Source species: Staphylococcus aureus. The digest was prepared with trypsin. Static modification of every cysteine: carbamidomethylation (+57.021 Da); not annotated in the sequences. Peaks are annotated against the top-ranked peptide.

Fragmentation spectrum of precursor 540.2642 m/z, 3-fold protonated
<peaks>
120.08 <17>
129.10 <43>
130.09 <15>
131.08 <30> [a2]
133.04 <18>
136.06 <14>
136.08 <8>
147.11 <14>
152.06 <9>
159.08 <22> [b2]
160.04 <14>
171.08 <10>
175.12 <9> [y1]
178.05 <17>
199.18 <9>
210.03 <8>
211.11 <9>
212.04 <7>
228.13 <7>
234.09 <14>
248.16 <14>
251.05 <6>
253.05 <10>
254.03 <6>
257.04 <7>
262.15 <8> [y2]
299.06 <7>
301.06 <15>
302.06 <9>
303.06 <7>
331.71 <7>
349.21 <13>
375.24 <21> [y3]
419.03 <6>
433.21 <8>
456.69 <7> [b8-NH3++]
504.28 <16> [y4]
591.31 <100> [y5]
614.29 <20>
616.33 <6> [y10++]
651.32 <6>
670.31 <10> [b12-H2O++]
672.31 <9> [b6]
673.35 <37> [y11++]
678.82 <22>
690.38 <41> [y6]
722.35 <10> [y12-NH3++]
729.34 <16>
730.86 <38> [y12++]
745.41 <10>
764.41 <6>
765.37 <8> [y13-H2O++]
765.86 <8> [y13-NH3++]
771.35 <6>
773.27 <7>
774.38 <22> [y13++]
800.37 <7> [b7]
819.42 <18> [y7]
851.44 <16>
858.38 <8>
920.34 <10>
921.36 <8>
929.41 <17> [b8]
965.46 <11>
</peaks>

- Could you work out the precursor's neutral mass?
  The neutral mass is 1617.771 Da, from (m/z − 1.00728) × 3.

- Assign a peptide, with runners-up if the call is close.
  {"ASDNRQQEVSEISR": "secure"}

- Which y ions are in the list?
  y1, y2, y3, y4, y5, y6, y7, y10, y11, y12 and y13.

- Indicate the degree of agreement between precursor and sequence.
  m/z calculated: 540.2642. Resulting error: +0.1 ppm.

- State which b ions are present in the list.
  b2, b6, b7 and b8.

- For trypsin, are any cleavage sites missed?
  Yes: after R5 (1 in all).